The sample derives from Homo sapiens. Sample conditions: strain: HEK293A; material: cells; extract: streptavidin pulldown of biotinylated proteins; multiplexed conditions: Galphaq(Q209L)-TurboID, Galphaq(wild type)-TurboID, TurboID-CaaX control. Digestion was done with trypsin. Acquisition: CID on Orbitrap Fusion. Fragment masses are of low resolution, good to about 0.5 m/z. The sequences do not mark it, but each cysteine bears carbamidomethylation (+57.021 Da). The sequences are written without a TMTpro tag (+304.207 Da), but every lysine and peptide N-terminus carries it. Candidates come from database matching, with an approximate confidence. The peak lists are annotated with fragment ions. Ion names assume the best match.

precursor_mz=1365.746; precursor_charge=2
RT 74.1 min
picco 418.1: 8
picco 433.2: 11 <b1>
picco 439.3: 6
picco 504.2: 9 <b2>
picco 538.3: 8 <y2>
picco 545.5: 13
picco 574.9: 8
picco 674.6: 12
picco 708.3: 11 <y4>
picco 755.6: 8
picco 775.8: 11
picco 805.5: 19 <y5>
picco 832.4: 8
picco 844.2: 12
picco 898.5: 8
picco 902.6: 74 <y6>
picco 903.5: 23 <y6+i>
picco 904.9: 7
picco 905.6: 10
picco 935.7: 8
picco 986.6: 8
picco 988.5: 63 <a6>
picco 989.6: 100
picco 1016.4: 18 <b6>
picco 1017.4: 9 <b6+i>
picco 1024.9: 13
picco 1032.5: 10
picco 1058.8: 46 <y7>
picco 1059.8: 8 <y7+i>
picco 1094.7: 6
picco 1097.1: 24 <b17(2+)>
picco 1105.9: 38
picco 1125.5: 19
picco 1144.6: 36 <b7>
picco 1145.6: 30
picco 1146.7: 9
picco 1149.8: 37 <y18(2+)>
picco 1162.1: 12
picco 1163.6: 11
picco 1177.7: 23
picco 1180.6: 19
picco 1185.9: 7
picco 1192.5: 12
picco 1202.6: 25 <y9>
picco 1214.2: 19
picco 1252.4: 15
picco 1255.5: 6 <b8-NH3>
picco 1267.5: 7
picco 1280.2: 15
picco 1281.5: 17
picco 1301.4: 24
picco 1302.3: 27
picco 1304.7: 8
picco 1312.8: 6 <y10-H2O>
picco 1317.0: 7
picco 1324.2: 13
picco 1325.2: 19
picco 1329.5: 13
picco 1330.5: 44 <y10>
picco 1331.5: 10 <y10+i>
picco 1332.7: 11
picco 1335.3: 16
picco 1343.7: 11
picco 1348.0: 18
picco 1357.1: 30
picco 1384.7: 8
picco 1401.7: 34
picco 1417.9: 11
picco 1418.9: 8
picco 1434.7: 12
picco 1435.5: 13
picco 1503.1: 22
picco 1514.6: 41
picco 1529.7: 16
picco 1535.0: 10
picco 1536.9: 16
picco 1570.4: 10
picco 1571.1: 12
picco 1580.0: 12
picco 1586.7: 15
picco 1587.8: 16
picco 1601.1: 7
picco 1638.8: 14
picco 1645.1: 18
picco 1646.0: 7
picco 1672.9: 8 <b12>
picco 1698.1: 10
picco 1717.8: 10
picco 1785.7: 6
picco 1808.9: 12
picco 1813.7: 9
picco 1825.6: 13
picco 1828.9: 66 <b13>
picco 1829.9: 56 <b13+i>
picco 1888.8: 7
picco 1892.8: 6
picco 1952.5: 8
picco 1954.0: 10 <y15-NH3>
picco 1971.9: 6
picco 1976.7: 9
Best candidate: QAQQQQQQQQGSRPPGLSK, near certain
Modifications: only the fixed ones
Elemental formula: C102[13C]14H194N34[15N]4O37
Species: Homo sapiens
Order not shown by the fragments: G11-S12, G16-L17, S18-K19